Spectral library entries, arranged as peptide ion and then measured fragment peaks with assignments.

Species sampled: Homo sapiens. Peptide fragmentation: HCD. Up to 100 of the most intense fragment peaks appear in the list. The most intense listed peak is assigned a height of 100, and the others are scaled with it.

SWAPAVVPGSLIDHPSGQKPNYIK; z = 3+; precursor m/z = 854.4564
129.103 6 y1-H2O
130.065 23
132.081 5
136.076 8 Y immonium
141.103 18
143.118 9
147.113 5 y1
157.061 6
159.092 8 W immonium
169.097 63
169.134 5
171.150 5
173.056 4
175.119 9
185.165 5
187.087 11
212.104 7
213.161 8
215.139 45
228.098 15
230.114 11
240.135 10 internal-APA
240.171 6
242.114 7 internal-PGS
246.124 36 a2
256.202 9
258.092 5
260.198 5 y2
268.166 100 internal-PAV
274.119 63 b2
284.197 5
311.207 11
327.205 5
337.188 5
339.203 20 internal-APAV
339.239 21
345.156 18 b3
355.197 12 internal-PGSL
359.158 6
367.234 39 internal-PAVV
375.167 10 internal-PNY
375.208 5
410.278 6
423.263 6 y3
438.272 5
468.284 6 internal-PGSLI
566.317 5 y10++
583.311 19 internal-PGSLID
594.306 5 b6-H2O
595.313 5
634.357 27 y5
634.844 5 y11++
660.829 6
691.379 8
692.377 9
720.368 19
762.459 6 y6
787.900 5
790.450 7
796.906 7
838.950 7
877.477 5 y16++
902.476 5
916.997 6 y17-H2O++
917.484 9 y17-NH3++
925.992 82 y17++
947.541 9 y8
961.498 7
967.033 5
970.476 7
975.528 21 y18++
985.523 5
1043.606 5
1060.595 8 y20++
1061.079 10
1063.572 5
1084.520 7
1089.543 11
1109.099 10 y21++
1109.615 5
1114.614 5
1131.616 41 y10
1217.629 12
1218.650 7
1221.600 5
1249.599 27
1250.635 5
1258.712 7
1268.673 13 y11
1269.678 13 y11 isotope
1278.605 6
1320.661 7
1383.698 11 y12
1421.777 7
1465.648 7
1479.715 6
1492.817 9
1497.819 5
1850.972 22 y17
1853.023 7
Confidence in the match: 99%

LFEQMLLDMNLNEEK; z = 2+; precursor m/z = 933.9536
120.081 28 F immonium
129.066 8
129.103 7 y1-H2O
147.077 6
147.113 12 y1
175.119 15
217.138 9 internal-ML-CO
227.176 4 internal-LL
228.135 10 internal-NL
229.119 4 internal-LD
232.112 5 internal-QM-CO
233.165 100 a2
240.098 23 internal-EQ-H2O
241.083 6
244.094 8 internal-NE
245.133 8 internal-ML
247.076 5 internal-DM
249.124 8 internal-FE-CO
258.109 37 internal-EQ
258.145 12 y2-H2O
260.106 11 internal-QM
261.160 62 b2
262.120 5
276.155 15 y2
277.119 20 internal-FE
294.146 6
295.140 5
299.176 6
326.173 5
328.133 5
331.143 6
342.204 8 internal-LLD
343.144 5
356.165 7
357.178 5 internal-LNE
358.218 7 internal-MLL
361.118 17 internal-DMN
371.138 20 internal-EQM-H2O
371.196 4
372.124 5
373.137 5 internal-NEE
373.190 11 internal-QML
387.187 17 y3-H2O
389.148 11 internal-EQM
390.202 21 b3
405.179 32 internal-FEQ
405.200 9 y3
407.231 9
428.219 7
432.215 6
469.250 5
473.241 11 internal-MLLD
474.203 12 internal-LDMN
484.225 6
501.238 6 b4-NH3
502.217 7 y4-NH3
502.321 5
518.260 18 b4
519.241 45 y4
536.221 8 internal-FEQM
542.269 6
556.280 7
573.306 11
583.293 5
586.328 6
587.290 9
588.251 5
602.266 4
604.284 8
621.313 5
632.325 22 y5
646.332 7
649.302 19 b5
717.293 6
729.350 7
746.368 31 y6
860.389 4 y7-NH3
877.409 36 y7
890.520 5
903.988 5
907.526 6
912.509 6
913.501 6
924.998 9
925.490 12
943.462 6
975.425 7
992.437 50 y8
1052.964 4
1078.074 5
1088.516 5
1105.521 49 y9
1107.546 5
1218.605 35 y10
1291.662 5
1349.649 22 y11
1460.680 10 y12-NH3
1461.722 6
1477.727 5
1606.783 5
Confidence in the match: 99%

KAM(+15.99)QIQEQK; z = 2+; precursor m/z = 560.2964
84.045 12 E-H2O immonium
84.081 59 K-NH3 immonium
86.097 7 L/I immonium
87.056 2
97.212 3
101.071 17 Q immonium
101.108 11 a1
102.055 9 E immonium
110.072 3
112.087 2
112.695 1
128.071 2
129.066 3
129.102 100 y1-H2O
129.112 3
130.087 12 y1-NH3
145.097 2
147.077 3
147.113 36 y1
155.118 2
175.119 10
183.113 2 b2-NH3
186.123 2
192.854 1
195.076 1
200.139 8 b2
206.472 1
230.150 2
240.098 2 internal-QE-H2O
240.135 7
241.081 3
242.150 3 internal-QI
244.166 2
257.162 9 y2-H2O
258.108 3 internal-QE
258.145 21 y2-NH3
260.674 1
275.171 25 y2
283.177 3 b3-CH4SO
289.162 2
347.174 2 b3
358.690 6 b6++
369.176 3
386.161 2
386.205 8 y3-H2O
404.214 7 y3
423.216 2 b7++
432.223 2
458.207 2 b4-NH3
460.729 2 y7++
477.233 2
496.249 3 y8++
499.786 2
504.216 7
507.787 6
514.264 2 y4-H2O
514.782 2
515.249 5 y4-NH3
519.786 15
528.296 96 precursor-CH4SO++
532.272 14 y4
542.265 12
543.263 14
550.751 3
551.291 16 precursor-H2O++
551.785 43 precursor-NH3++
571.292 2 b5-NH3
588.321 13 b5
589.316 2
645.358 3 y5
699.344 3 b6-NH3
716.366 10 b6
717.360 2
773.410 8 y6
781.414 8
827.399 2 b7-H2O
828.392 3 b7-NH3
845.415 26 b7
847.402 2
856.449 7 y7-CH4SO
909.478 2 b8-CH4SO
920.457 12 y7
927.490 14 y8-CH4SO
956.462 2 b8-NH3
973.478 10 b8
974.472 10 y8-NH3
991.488 22 y8
1089.712 2
Confidence in the match: 99%

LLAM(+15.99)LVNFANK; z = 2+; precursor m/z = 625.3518
101.072 10
102.055 11
110.072 67
111.117 5
115.087 6
120.081 50 F immonium
127.087 7
129.102 54 y1-H2O
130.050 15
130.065 9
130.086 24 y1-NH3
136.076 32
138.055 37
141.102 22
147.113 33 y1
148.060 22
149.023 9
155.082 8
157.097 15
157.134 11
159.092 15
169.097 28
169.134 9
171.077 5
173.128 8
183.113 5
183.149 8
185.092 21
185.129 8
197.129 7
198.087 6
199.180 100 a2
202.053 19
209.092 6
209.103 5
214.119 8
217.133 10
219.080 29
226.119 15
227.175 50 b2
233.131 7
234.124 6
235.093 28
237.123 31
239.095 7
240.134 5
244.129 9 y2-NH3
245.129 5
261.127 8
261.156 28 y2
262.118 10
268.164 9
282.181 22
298.119 5
298.212 15 b3
314.134 5
315.145 5
327.202 6 internal-LVN
332.145 50
332.164 26 internal-LAM(+15.99)
332.192 24 y3
333.153 8 internal-NFA
334.140 9
347.228 10
353.219 5
360.155 19
361.187 7 internal-VNF
365.219 6
367.270 6
395.266 5
403.182 10
431.231 6 internal-AM(+15.99)LV
438.308 5
445.247 10 b4
452.251 6
457.277 5
475.288 7
479.261 19 y4
489.271 5
489.768 6
497.782 22
511.780 56
522.241 9
554.325 33
568.321 15
576.279 6 y5-NH3
593.305 34 y5
628.343 6
661.366 12
692.375 27 y6
704.380 7
747.897 20
748.398 21
805.457 33 y7
888.496 12 y8-CH4SO
959.531 19 y9-CH4SO
1005.524 9
1022.551 9
1023.533 11 y9
1043.469 6
Confidence in the match: 99%